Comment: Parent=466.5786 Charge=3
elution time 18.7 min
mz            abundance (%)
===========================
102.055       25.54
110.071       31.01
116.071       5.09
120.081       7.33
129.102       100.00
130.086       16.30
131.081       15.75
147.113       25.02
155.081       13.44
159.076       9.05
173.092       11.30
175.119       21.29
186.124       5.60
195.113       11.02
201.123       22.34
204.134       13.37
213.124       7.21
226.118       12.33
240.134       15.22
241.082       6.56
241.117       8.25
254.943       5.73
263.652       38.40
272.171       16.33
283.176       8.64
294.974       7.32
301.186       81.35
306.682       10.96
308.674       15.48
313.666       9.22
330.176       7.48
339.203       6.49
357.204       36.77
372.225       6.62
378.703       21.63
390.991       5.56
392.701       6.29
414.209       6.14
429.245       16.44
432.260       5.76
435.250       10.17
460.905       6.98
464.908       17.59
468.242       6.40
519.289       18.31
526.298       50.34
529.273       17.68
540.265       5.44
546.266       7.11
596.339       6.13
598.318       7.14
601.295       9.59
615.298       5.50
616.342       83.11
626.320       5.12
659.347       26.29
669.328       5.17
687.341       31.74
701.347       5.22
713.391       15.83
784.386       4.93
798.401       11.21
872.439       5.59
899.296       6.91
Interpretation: KEVKEEEPGAPGK (0.90)
Modified residues: none
Backbone bonds with an ion: 7 of 12
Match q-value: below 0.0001
From protein: DNA ligase 1 (LIG1, P18858)
Annotation: y(1)-H2O 129.102, y(3) 301.186, y(6) 526.298, y(6)++ 263.652, Imm-E 102.055, y(1) 147.113, y(5) 429.245, y(1)-NH3 130.086, b(2)-H2O 240.134, y(2) 204.134, PGA internal 226.118, y(3)-H2O 283.176, b(2)-NH3 241.117, p-NH3+++ 460.905, y(4) 372.225, b(3)-H2O 339.203, b(5)-H2O 596.339, y(2)-H2O 186.124, b(7) 872.439, b(10)-H2O++ 540.265, b(12)++ 626.320, y(8) 784.386

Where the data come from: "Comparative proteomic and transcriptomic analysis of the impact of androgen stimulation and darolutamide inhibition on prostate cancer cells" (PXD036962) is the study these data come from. The biological source of the sample is Homo sapiens. The proteins underwent trypsin digestion. Tandem mass spectra were obtained on Q Exactive Plus by means of HCD fragmentation.